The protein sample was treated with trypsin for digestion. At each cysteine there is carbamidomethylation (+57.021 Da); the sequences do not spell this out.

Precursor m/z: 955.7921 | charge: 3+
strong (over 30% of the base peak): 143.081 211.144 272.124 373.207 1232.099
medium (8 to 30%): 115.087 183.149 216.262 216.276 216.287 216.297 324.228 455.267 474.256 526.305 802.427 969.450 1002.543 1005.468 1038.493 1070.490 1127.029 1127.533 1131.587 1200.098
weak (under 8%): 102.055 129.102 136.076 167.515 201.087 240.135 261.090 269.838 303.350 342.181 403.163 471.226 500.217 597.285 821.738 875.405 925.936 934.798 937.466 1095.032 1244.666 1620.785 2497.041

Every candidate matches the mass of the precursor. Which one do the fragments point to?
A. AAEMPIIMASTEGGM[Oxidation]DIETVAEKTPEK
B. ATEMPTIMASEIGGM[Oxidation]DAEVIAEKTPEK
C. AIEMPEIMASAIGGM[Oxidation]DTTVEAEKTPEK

The answer is A. Count of matched b and y ions: 17 for A, 4 for B and 4 for C.

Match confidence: 99%
Identified fragments: 102.055 -> E immonium, 115.087 -> a2, 129.102 -> y1-H2O, 143.081 -> b2, 183.149 -> int PI-CO, 201.087 -> int AE, 211.144 -> int PI, 261.090 -> int EM, 272.124 -> b3, 324.228 -> int PII, 342.181 -> int MPI, 373.207 -> y3, 403.163 -> b4, 455.267 -> int MPII, 471.226 -> int EMPI, 474.256 -> y4, 500.217 -> b5, 526.305 -> int PIIMA, 802.427 -> y7, 875.405 -> y16 2+, 925.936 -> y17 2+, 969.450 -> y18 2+, 1002.543 -> y9, 1038.493 -> y20-CH4SO 2+, 1070.490 -> y20 2+, 1095.032 -> y21-CH4SO 2+, 1127.029 -> y21 2+, 1131.587 -> y10, 1200.098 -> y23-CH4SO 2+, 1232.099 -> y23 2+, 1244.666 -> y11, 1620.785 -> y15